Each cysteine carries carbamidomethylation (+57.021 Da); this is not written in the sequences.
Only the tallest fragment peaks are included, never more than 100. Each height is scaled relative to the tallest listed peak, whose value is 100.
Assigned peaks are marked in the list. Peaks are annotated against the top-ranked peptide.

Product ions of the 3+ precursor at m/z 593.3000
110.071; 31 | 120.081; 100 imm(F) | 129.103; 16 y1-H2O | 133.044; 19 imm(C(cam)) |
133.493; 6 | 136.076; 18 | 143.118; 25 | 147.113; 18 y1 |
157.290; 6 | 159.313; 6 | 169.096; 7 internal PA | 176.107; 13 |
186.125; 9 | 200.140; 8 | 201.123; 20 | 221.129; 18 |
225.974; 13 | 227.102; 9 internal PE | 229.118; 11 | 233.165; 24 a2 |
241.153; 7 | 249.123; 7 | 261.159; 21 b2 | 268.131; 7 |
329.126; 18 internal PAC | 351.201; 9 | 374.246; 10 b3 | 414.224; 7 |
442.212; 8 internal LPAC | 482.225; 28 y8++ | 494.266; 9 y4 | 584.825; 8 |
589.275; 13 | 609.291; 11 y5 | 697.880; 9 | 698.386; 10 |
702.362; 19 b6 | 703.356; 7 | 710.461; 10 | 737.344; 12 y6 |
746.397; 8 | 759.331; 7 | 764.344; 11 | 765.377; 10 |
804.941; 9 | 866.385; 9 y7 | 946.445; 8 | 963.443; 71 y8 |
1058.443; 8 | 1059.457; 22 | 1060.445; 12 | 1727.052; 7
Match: FILPACIPEQDFAEK (0.99)
Modifications: only the fixed ones; Mass error: +1.4 ppm; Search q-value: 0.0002

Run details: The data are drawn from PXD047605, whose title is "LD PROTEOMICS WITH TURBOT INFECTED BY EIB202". The sample analysed here came from Scophthalmus maximus. The sample: material: liver lipid droplets; time: 48 hours post-injection; treatment: PBS injection (control). Enzyme used for proteolysis: trypsin. The mass spectrometer used was Q Exactive HF, with HCD as the fragmentation method.